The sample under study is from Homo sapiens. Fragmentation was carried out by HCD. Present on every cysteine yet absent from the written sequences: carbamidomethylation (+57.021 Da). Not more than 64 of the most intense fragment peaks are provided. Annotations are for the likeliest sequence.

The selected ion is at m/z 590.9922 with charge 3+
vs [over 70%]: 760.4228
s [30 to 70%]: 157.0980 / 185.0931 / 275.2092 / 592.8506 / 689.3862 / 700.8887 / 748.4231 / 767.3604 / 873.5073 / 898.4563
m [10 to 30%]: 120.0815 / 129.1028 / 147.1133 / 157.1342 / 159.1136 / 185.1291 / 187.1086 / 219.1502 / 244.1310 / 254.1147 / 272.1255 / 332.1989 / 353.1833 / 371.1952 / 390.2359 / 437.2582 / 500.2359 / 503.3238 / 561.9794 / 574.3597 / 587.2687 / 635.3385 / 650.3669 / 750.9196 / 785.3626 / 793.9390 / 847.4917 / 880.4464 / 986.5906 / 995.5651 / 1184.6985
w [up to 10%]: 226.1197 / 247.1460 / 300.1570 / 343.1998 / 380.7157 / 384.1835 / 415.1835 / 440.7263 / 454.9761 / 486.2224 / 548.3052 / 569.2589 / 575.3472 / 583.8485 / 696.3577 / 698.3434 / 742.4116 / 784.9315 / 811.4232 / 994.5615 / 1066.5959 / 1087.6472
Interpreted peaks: 147.1133 y1; 275.2092 y2; 390.2359 y3; 503.3238 y4; 574.3597 y5; 689.3862 y6; 760.4228 y7; 380.7157 y7 2+; 873.5073 y8; 437.2582 y8 2+; 986.5906 y9; 1087.6472 y10; 1184.6985 y11; 592.8506 y11 2+; 650.3669 y12 2+; 700.8887 y13 2+; 793.9390 y15 2+; 561.9794 y16 3+; 185.0931 b2; 272.1255 b3; 371.1952 b4; 587.2687 b6; 898.4563 b9; 129.1028 y1-H2O; 187.1086 y3-NH3 2+; 742.4116 y7-H2O; 583.8485 y11-H2O 2+; 784.9315 y15-H2O 2+; 254.1147 b3-H2O; 353.1833 b4-H2O; 569.2589 b6-H2O; 767.3604 b8-H2O; 880.4464 b9-H2O; 157.0980 a2; 244.1310 a3; 343.1998 a4; 157.1342 int. IA-CO; 185.1291 int. IA; 300.1570 int. IAD; 415.1835 int. TDPT; 500.2359 int. PSVTD
Potential peptides:
1) SPSVTDPTLIADALDKK (0.99)
Chemical formula: C77H131N19O28
Precursor mass error: +7.7 ppm
Matched intensity: 76%
Organism: Homo sapiens
Observed mass: 1769.955 Da